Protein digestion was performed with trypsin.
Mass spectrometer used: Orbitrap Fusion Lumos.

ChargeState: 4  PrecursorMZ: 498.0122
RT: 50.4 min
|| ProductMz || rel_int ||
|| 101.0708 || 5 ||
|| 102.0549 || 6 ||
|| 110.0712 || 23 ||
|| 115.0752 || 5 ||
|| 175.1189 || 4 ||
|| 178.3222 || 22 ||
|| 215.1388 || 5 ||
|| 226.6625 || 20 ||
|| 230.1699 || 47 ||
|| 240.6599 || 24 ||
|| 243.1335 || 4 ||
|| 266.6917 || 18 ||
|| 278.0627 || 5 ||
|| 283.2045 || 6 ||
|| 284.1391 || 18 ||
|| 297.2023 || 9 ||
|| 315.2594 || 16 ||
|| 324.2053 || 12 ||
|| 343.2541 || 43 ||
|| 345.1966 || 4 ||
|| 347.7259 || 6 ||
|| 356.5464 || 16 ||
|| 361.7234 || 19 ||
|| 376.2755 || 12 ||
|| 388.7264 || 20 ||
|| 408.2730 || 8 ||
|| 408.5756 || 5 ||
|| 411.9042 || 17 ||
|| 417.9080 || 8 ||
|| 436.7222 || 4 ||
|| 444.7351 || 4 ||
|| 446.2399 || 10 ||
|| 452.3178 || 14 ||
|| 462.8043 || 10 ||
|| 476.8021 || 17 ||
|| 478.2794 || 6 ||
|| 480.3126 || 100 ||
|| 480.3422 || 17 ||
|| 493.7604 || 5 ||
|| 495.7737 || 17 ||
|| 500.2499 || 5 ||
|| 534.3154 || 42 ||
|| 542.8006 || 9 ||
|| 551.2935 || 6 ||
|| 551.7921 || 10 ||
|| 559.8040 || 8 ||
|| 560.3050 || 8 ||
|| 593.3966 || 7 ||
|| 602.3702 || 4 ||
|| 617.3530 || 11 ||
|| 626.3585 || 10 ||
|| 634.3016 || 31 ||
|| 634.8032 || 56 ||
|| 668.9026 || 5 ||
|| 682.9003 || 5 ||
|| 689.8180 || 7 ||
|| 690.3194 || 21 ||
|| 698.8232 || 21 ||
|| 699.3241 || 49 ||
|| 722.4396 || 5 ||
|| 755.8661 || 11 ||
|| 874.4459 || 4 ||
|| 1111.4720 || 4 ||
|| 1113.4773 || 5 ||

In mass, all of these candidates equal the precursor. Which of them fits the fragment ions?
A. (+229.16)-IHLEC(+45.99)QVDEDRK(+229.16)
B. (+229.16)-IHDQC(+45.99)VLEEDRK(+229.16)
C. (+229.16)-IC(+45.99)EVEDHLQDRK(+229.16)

Chosen: A ((+229.16)-IHLEC(+45.99)QVDEDRK(+229.16)).

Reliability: 0.99
Fragment annotation: 101.0708 = immonium Q; 102.0549 = immonium E; 110.0712 = immonium H; 215.1388 = int(LE-CO); 230.1699 = cleaved tag; 240.6599 = b2 2+; 243.1335 = int(LE); 266.6917 = y2 2+; 278.0627 = int(C(+45.99)Q); 297.2023 = b3 2+; 315.2594 = a1; 324.2053 = y3 2+; 343.2541 = b1; 361.7234 = b4 2+; 376.2755 = y1; 388.7264 = y4 2+; 446.2399 = y5 2+; 452.3178 = a2; 480.3126 = b2; 493.7604 = p-NH3 4+; 495.7737 = y6 2+; 500.2499 = b6 2+; 551.2935 = y7-NH3 2+; 559.8040 = y7 2+; 560.3050 = y7 2+ iso1; 593.3966 = b3; 634.3016 = y8 2+; 689.8180 = y9-H2O 2+; 698.8232 = y9 2+; 722.4396 = b4; 874.4459 = y5-NH3